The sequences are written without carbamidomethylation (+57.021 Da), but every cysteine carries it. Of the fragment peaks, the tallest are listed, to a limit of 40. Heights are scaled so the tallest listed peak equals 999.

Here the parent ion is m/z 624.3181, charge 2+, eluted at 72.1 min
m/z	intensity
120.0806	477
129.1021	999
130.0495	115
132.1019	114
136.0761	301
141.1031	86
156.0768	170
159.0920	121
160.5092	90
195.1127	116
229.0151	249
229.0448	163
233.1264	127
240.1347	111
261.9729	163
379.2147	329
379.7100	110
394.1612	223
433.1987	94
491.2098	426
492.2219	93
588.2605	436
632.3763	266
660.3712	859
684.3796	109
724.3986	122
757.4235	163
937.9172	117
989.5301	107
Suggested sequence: KVFDGIPPPYD [90%]
Formula: C60H86N12O17 | Theoretical neutral mass: 1246.6234 Da | Mass error: -1.4 ppm | Intensity explained: 52% | Cleavages seen: 3 of 10 | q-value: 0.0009 | Neutral mass: 1246.622 Da | Order taken from the database: K1-I6, P9-D11
What each peak is: 120.0806 [F immonium], 136.0761 [Y immonium], 195.1127 [PP internal], 379.2147 [b7²⁺], 394.1612 [y3], 491.2098 [y4], 588.2605 [y5], 632.3763 [a6], 660.3712 [b6], 757.4235 [b7]

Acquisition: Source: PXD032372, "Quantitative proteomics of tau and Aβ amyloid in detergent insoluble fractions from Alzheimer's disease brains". Species sampled: Homo sapiens. Sample details: material: frontal cortex; clinical group: Alzheimer's disease. enzyme=Lys-N. Mass spectrometer: Orbitrap Eclipse. Fragmentation method: HCD.